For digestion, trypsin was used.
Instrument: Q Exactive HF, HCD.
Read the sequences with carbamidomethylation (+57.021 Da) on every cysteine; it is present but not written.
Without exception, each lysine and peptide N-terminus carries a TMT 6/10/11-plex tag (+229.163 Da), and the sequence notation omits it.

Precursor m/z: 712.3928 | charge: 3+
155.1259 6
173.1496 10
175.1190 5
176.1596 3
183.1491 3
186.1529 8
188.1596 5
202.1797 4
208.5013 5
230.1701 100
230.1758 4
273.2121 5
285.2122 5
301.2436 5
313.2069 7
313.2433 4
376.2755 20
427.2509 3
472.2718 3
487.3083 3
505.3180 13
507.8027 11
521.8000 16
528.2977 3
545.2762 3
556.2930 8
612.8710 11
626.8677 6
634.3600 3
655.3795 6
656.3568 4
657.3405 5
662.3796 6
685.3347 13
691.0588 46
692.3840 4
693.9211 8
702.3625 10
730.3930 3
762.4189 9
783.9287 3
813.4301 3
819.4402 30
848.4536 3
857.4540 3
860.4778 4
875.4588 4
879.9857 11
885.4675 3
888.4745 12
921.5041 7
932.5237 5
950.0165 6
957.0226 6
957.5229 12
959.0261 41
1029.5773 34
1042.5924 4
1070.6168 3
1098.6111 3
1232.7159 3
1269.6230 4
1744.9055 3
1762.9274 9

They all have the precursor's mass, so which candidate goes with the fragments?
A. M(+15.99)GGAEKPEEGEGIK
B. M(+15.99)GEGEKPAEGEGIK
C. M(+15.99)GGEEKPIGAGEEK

Answer: C
Compare the matched b and y ions: 3 for A, 6 for B and 9 for C.

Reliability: 0.99
Peak annotations: intact tag 230.17, y1 376.28, b3-CH4SO 427.25, y2-H2O 487.31, y2 505.32, b4-CH4SO 556.29, y3 634.36, b5-CH4SO 685.33, p-CH4SO+++ 691.06, y9++ 693.92, y5 762.42, y6 819.44, y13++ 879.99, y7 932.52, y8 1029.58, b6-CH4SO 1042.59